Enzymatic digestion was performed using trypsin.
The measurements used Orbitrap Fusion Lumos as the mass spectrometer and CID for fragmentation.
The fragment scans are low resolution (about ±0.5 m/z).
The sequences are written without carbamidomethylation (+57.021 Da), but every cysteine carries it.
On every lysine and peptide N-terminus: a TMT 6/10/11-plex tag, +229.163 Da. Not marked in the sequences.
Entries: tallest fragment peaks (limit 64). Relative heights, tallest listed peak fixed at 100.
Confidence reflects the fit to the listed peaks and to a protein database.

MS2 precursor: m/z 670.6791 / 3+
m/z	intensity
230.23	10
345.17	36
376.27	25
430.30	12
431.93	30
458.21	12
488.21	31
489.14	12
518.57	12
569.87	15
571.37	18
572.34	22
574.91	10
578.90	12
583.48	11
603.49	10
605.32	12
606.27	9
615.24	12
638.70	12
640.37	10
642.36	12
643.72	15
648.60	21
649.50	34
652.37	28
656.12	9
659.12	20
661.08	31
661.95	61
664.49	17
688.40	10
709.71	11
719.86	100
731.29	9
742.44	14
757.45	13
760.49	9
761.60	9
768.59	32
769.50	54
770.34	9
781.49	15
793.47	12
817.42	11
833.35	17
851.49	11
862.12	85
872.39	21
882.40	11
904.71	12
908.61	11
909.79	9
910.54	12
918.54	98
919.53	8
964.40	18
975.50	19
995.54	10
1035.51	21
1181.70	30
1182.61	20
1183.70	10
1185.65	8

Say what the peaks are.
ion	m/z
y3 +GLR	345.17
y5 +VQ	572.34
y7 +NA	757.45
y8 +D	872.39
y9 +Y	1035.51
y9^2+	518.57
y10^2+ +I	574.91
b6^2+	431.93
b7 +I	975.50
b7^2+	488.21
b8^2+ +Y	569.87
b11^2+ +DNA	719.86
b12^2+ +V	769.50
b13^2+ +Q	833.35
b14^2+ +G	862.12
b15^2+ +L	918.54
y14^2+ or b12-H2O^2+	760.49

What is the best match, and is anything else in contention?
CTSVNAIYDNAVQGLR [99%]

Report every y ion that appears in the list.
y3, y5, y7, y8, y9 and y10.

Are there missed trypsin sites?
No site was missed.